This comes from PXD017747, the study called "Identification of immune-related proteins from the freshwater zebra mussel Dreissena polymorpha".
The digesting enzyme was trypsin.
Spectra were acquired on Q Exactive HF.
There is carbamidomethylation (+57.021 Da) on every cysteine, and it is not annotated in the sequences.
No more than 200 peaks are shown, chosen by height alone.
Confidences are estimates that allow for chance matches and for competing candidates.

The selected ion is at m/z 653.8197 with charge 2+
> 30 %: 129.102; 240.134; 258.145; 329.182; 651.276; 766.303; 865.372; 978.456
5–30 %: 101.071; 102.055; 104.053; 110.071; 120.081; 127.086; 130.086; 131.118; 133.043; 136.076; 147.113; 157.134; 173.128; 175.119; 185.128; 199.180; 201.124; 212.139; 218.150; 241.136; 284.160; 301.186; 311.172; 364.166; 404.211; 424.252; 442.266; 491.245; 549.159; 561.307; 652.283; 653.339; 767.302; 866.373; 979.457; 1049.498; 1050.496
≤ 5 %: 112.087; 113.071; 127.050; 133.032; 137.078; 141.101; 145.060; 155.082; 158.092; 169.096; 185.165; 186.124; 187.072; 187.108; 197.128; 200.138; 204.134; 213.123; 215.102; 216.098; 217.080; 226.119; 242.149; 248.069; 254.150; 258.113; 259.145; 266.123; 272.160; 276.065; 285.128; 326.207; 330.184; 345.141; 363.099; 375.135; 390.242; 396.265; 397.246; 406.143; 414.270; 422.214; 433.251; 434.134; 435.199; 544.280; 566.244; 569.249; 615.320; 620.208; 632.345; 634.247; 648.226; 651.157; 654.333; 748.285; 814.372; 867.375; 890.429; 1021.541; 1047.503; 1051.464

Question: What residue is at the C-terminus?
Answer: K = lysine.

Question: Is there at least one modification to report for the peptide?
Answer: No reportable modification.

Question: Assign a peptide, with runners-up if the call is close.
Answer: GSLAIVDCSGEAK
Estimated probability: 99%

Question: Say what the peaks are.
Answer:
ion	m/z
immonium E	102.055
b2-H2O	127.050
y1-H2O	129.102
y1-NH3	130.086
immonium C(cam)	133.043
b2	145.060
y1	147.113
LA-CO internal	157.134
LA internal	185.128
GE internal	187.072
VD-CO internal	187.108
y2-H2O	200.138
y2-NH3	201.124
VD internal	215.102
y2	218.150
b3-H2O	240.134
b3-H2O M+1	241.136
CS internal	248.069
SLA-H2O internal	254.150
b3	258.145
b3 M+1	259.145
SLA internal	272.160
DC internal	276.065
a4	301.186
b4-H2O	311.172
b4	329.182
b4 M+1	330.184
SGEA internal	345.141
DCS internal	363.099
VDC internal	375.135
y4	404.211
a5	414.270
b5-H2O	424.252
CSGE internal	434.134
b5	442.266
y5	491.245
y6-NH3	634.247
y6	651.276
y6 M+1	652.283
y7-H2O	748.285
y7	766.303
y7 M+1	767.302
y8	865.372
y8 M+1	866.373
y8 M+2	867.375
y9	978.456
y9 M+1	979.457
y10	1049.498
y10 M+1	1050.496

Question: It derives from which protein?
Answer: Thioredoxin domain-containing protein (DPMN_031692, A0A9D4M3L0), residues 76 to 88.